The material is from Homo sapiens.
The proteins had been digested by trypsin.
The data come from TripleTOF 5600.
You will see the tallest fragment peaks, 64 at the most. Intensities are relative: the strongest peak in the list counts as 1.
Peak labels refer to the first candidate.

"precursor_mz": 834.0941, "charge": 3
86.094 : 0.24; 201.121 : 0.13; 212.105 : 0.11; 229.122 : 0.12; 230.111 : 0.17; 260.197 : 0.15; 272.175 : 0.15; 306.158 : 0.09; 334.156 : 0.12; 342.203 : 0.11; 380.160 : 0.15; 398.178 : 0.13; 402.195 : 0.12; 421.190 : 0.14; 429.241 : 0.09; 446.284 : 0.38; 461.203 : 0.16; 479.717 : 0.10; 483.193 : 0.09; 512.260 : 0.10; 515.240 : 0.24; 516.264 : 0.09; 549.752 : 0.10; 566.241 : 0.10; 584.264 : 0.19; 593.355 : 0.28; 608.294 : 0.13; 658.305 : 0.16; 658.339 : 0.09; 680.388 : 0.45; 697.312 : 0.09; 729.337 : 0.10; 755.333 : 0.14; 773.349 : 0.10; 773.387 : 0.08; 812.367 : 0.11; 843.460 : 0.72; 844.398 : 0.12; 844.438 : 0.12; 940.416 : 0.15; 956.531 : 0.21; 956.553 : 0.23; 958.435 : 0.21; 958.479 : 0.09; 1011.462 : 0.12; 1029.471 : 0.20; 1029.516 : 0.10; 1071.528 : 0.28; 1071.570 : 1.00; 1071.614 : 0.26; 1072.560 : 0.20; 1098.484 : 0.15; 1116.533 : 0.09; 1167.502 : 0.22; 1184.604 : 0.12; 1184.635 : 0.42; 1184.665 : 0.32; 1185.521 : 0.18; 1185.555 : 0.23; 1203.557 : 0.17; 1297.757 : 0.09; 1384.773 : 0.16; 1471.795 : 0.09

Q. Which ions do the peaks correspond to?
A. 260.197: y2; 446.284: y3; 593.355: y4; 680.388: y5; 843.460: y6; 956.531: y7; 1071.570: y8; 1184.635: y9; 1384.773: y11; 1471.795: y12; 230.111: b3; 402.195: b5; 658.305: b7; 773.349: b8; 844.398: b9; 958.435: b10; 1029.471: b11; 1203.557: b13; 429.241: y3-NH3; 212.105: b3-H2O; 512.260: b6-H2O; 755.333: b8-H2O; 940.416: b10-H2O; 1011.462: b11-H2O; 1098.484: b12-H2O; 1185.521: b13-H2O; 229.122: LD internal; 334.156: FW internal; 342.203: LLD internal; 421.190: SFW internal; 86.094: immonium L/I

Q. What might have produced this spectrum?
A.
  ATGATQQDANASSLLDIYSFWLK (99%)